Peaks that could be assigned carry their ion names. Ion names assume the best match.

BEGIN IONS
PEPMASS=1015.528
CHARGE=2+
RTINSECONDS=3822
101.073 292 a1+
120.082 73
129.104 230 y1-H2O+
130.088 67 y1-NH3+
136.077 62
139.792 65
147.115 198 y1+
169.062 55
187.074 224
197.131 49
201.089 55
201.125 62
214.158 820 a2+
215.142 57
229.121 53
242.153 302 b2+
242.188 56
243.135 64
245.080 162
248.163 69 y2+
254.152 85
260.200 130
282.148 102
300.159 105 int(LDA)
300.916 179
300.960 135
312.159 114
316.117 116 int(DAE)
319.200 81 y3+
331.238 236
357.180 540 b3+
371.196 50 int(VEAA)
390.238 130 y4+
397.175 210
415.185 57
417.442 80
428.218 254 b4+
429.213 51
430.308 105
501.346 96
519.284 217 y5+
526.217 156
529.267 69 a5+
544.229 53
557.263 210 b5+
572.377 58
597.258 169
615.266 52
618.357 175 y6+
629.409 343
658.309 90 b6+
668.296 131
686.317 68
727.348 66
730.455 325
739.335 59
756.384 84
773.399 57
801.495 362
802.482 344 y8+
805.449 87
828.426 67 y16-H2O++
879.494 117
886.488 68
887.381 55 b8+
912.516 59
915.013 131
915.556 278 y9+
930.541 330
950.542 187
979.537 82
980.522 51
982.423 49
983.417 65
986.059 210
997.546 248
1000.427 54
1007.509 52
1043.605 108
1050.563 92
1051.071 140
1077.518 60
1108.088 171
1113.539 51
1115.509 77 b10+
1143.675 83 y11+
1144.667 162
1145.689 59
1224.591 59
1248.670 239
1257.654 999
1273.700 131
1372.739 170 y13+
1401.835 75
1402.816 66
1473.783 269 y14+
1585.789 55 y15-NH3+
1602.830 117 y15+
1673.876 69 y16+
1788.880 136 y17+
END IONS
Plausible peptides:
* (cam)-ALDAETNDEVIALVEAATK: 70%
Measured neutral mass: 2029.041 Da

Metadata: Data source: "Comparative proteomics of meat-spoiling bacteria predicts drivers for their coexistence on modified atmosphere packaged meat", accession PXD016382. Recorded for this sample: material: bacterial cells; medium: meat simulation medium; time: exponential growth phase. The digest was prepared with trypsin. Fragmentation by HCD; spectra measured on Q Exactive HF-X.